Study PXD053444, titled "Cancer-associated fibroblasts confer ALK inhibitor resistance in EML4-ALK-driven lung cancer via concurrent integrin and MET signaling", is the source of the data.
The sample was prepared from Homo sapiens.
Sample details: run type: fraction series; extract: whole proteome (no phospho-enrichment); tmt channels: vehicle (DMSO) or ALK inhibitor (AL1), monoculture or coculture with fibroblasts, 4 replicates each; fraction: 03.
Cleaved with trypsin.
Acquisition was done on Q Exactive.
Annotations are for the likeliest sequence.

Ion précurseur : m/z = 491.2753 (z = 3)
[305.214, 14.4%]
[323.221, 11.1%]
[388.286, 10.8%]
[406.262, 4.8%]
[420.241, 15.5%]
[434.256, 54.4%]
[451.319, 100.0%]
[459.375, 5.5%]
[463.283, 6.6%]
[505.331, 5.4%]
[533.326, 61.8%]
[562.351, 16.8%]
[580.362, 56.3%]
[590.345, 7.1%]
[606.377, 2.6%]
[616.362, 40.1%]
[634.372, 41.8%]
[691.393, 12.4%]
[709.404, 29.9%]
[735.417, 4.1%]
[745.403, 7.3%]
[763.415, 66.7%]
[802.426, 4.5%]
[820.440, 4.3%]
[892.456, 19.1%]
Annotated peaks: 305.214 tag ion, 406.262 a1, 434.256 b1, 451.319 y1, 505.331 a2, 533.326 b2, 562.351 y2-H2O, 580.362 y2, 606.377 a3, 616.362 b3-H2O, 634.372 b3, 691.393 y3-H2O, 709.404 y3, 735.417 a4, 745.403 b4-H2O, 763.415 b4, 820.440 y4-H2O, 892.456 b5
Candidate: [TMTpro]-EVTEEEK[TMTpro] (0.99)
PTMs: a TMTpro tag on the N-terminus and a TMTpro tag on K7; Formula: C51[13C]14H108N10[15N]4O23; Calculated monoisotopic mass: 1470.8063 Da; Mass error: -1.5 ppm; Cleavages seen: 6 of 6; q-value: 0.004; Source protein: Histone deacetylase 1 (HDAC1, Q13547); Position in protein: 458-464; Species: Homo sapiens; Stretches of unproven order: none